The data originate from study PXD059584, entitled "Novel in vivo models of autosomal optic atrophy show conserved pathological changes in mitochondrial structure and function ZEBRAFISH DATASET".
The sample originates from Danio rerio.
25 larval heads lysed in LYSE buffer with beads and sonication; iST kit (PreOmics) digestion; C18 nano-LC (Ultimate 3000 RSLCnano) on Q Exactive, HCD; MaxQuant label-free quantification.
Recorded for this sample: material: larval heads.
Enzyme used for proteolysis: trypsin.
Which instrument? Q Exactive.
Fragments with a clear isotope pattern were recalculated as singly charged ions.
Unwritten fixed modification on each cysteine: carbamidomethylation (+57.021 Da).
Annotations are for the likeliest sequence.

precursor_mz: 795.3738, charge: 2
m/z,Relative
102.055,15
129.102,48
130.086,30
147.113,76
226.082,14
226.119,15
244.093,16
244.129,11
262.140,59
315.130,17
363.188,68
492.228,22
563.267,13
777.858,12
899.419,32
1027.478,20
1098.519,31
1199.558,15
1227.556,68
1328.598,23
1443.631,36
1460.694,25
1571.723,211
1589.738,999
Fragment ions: 102.055 a1, 129.102 y1-18, 130.086 y1-17, 147.113 y1, 226.082 b2-18, 244.093 b2, 244.129 y2-18, 262.140 y2, 315.130 b3, 363.188 y3, 492.228 y4, 563.267 y5, 899.419 b8, 1027.478 b9, 1098.519 b10, 1199.558 a11, 1227.556 b11, 1328.598 b12, 1443.631 b13, 1460.694 y13, 1589.738 p
Hits:
1) ENALDRAEQAETDK (prob. 99%)
PTMs: none; Share of listed intensity explained: 87%; Cleavages seen: 9 of 13; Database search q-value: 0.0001; Neutral mass: 1588.733 Da; Stretches of unproven order: L4-E8